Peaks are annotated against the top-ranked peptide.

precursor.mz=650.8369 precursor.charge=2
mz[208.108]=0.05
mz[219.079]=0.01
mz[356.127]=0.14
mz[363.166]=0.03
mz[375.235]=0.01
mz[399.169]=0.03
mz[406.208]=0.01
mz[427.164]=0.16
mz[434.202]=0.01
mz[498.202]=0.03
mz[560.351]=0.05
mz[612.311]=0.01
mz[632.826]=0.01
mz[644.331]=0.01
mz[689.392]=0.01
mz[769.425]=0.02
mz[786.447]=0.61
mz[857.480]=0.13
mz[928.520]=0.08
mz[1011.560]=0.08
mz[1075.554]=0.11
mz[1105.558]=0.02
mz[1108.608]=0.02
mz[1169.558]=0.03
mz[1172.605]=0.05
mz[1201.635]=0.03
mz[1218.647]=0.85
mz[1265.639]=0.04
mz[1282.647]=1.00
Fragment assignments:
786.447	y7
427.164	b4-NH3
356.127	b3-NH3
857.480	y8
1075.554	y10
1011.560	y10-CH4SO
928.520	y9
1172.605	y11
560.351	y5
208.108	b2-H2O
498.202	b5-NH3
769.425	y7-NH3
1108.608	y11-CH4SO
375.235	y3
689.392	y6
219.079	int M(ox)A
Plausible peptides:
#1 QPM(ox)AAPEGKRSL - 99%
Chemical formula: C54H93N17O18S | Theoretical neutral mass: 1299.6605 Da | Precursor mass error: -1.0 ppm | Intensity explained: 43% | Protein: EP300-interacting inhibitor of differentiation 1 (EID1, Q9Y6B2) | Residues: 64-75 | Neutral mass: 1299.659 Da | Stretches of unproven order: G8-K9, R10-L12

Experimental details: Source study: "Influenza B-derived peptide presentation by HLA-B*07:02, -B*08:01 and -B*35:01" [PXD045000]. Sampled organism(s): Homo sapiens. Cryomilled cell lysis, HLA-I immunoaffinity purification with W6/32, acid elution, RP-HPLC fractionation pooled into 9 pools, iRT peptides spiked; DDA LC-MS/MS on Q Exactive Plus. Sample conditions: strain: C1R.B*07:02; material: B-lymphoblastoid cells; genotype: transfected with HLA-B*07:02; treatment: uninfected; extract: HLA class I peptides immunopurified with W6/32 antibody; fraction: pool 8. The workflow contained no protease digestion step.